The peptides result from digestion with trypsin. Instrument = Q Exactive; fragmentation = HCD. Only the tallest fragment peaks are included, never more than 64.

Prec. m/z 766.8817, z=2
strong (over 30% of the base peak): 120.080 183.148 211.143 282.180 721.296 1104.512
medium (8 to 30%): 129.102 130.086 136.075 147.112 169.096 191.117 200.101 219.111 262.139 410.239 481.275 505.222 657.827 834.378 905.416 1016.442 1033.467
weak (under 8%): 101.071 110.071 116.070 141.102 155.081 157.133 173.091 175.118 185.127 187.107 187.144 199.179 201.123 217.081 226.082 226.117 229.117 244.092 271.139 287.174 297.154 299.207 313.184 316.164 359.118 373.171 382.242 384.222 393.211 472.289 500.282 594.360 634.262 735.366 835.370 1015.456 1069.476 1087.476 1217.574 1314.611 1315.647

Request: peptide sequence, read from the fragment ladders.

At charge 2+, a precursor m/z of 766.8817 gives a neutral mass of 1531.749 Da.

Start at 19.018 (water plus a proton) and follow the y series from the C-terminus:
y1 147.112: +128.094 = K
y2 262.139: +115.027 = D
y4 505.222: +243.083 = a gap, perhaps D + Q, or E + N, or G + W
y5 634.262: +129.040 = E
y6 721.296: +87.034 = S
y7 834.378: +113.082 = L/I
y8 905.416: +71.038 = A
y9 1033.467: +128.051 = Q
y10 1104.512: +71.045 = A
End of the y ladder to MH+: 428.24 = an unassigned stretch

Reading from the N-terminal end, the b series starts at a proton (1.007):
b2 219.111: +218.104 = a gap, perhaps A + F
b3 316.164: +97.053 = P
b5 500.282: +184.118 = a gap, perhaps A + L/I

Joining the ladders at b 316.164 and y 1104.512: 113.09 = L/I

Reading, N- to C-terminus: (218.104 Da)PLAQALSE(243.083 Da)DK (unresolved stretches are given as masses). I and L are not distinguished.

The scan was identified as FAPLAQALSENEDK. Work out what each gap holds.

218.104 Da is FA, whose residues add up to 218.106.
243.083 Da is NE, whose residues add up to 243.086.
The whole peptide comes to 1531.752 Da, against 1531.749 measured.

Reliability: very high, 99%
Peaks accounted for:
101.07 Imm-Q
120.08 Imm-F
129.10 y1-H2O
130.09 y1-NH3
141.10 int. AP-CO
147.11 y1
157.13 int. LA-CO
169.10 int. AP
183.15 int. PL-CO
185.13 int. LA
191.12 a2
200.10 int. AQ
201.12 int. LS
211.14 int. PL
217.08 int. SE
219.11 b2
226.08 int. EN-H2O
244.09 int. EN
262.14 y2
271.14 int. AQA
282.18 int. APL
313.18 int. LAQ
316.16 b3
359.12 int. NED
373.17 y3-H2O
384.22 int. LAQA
410.24 int. PLAQ
472.29 a5
481.28 int. PLAQA
500.28 b5
505.22 y4
594.36 int. PLAQAL
634.26 y5
657.83 y12^2+
721.30 y6
834.38 y7
905.42 y8
1015.46 y9-H2O
1016.44 y9-NH3
1033.47 y9
1087.48 y10-NH3
1104.51 y10